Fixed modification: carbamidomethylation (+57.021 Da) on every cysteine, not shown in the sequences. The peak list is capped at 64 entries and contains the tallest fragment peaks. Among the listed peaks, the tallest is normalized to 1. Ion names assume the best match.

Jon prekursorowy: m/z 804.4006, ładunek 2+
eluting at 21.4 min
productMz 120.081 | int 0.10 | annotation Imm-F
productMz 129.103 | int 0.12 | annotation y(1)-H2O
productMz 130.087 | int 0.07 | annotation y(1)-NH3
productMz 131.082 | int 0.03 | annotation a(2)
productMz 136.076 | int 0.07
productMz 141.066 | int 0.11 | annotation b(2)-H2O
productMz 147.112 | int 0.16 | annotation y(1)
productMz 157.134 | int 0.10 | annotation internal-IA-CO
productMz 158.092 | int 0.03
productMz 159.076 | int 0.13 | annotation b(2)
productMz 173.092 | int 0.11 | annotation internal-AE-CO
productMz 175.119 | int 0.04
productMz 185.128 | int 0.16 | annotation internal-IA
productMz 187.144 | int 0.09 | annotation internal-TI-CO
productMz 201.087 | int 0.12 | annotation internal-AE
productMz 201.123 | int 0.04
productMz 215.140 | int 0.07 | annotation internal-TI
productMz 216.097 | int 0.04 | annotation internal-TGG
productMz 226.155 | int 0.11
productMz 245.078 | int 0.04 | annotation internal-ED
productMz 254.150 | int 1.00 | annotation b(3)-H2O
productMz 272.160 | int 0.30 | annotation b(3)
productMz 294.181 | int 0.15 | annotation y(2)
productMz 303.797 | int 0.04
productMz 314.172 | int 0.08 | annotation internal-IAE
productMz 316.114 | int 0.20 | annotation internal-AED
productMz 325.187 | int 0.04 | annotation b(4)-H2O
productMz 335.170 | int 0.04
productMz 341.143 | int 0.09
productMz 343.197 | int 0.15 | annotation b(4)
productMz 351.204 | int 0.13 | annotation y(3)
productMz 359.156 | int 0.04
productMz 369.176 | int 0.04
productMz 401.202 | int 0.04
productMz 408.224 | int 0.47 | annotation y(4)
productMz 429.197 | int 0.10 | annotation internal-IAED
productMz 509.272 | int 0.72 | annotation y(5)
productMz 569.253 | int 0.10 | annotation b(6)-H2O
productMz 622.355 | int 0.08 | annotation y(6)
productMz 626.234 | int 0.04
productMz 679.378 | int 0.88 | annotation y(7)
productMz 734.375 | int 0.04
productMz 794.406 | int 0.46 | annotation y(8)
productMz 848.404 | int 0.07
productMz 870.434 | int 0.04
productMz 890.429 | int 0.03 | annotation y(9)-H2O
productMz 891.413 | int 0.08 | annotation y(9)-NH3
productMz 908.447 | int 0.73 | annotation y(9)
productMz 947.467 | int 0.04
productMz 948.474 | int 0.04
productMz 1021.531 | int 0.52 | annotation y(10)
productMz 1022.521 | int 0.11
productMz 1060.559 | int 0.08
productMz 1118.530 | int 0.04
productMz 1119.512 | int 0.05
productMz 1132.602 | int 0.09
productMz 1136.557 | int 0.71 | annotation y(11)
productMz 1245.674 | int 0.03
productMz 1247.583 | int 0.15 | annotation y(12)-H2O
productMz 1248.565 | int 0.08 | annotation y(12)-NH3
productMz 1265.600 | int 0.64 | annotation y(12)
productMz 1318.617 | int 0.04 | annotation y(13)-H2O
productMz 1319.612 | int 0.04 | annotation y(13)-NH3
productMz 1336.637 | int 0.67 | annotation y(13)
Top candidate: GTIAEDLNDGLTGGFK
ID confidence: almost certain, 99%
Modified residues: none | Error: +1.7 ppm | Backbone bonds with an ion: 14 of 15 | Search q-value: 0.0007 | Source protein: Sulfite reductase [NADPH] hemoprotein beta-component (cysI, Q8X7U2) | Position in protein: 30-45 | Organism: Escherichia coli | Order not shown by the fragments: G1-T2

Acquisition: Species of origin: Escherichia coli. Sample details: strain: JW0336 (Keio collection, lacI deletion); material: affinity-purified Pdu microcompartments; treatment: L-arabinose induction; dose: 0.4% L-arabinose; time: 1 h induction; medium: M9 minimal medium with 0.2% glucose; extract: SDS-PAGE gel band tryptic digest; method: nanoLC C18, solariX XR FT-ICR, HCD MS/MS. Proteins were digested with trypsin. Fragmentation by HCD.